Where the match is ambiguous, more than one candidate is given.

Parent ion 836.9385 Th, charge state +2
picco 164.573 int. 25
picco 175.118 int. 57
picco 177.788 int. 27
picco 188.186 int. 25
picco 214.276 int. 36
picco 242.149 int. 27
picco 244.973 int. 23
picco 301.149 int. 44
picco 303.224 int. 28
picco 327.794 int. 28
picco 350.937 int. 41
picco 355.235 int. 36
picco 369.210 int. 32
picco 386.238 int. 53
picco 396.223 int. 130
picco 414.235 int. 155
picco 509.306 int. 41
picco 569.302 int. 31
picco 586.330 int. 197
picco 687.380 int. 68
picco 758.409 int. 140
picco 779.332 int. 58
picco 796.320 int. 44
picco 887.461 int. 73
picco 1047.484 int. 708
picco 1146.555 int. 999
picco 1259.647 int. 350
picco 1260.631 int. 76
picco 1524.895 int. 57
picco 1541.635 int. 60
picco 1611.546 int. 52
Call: ATAGLIVC(+57.02)EATPVSQR 99%
Molecular formula: C70H121N21O24S
Precursor error: +0.6 ppm
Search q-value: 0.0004
Source protein: NADH:flavin oxidoreductase/NADH oxidase N-terminal domain-containing protein (GSPATT00007851001, A0CIU9)
Protein's organism: Paramecium tetraurelia
Ions assigned: y10 at 1146.555; y9 at 1047.484; y11 at 1259.647; y5 at 586.330; b5 at 414.235; y7 at 758.409; b5-H2O at 396.223; y8 at 887.461; y6 at 687.380; y1 at 175.118; a5 at 386.238; b4 at 301.149; b6-H2O at 509.306; int AGLI at 355.235; int ATPV at 369.210; y5-NH3 at 569.302; int AGL at 242.149

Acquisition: The analysed material came from Paramecium tetraurelia. Protein digestion was performed with trypsin. Instrument = timsTOF Pro 2.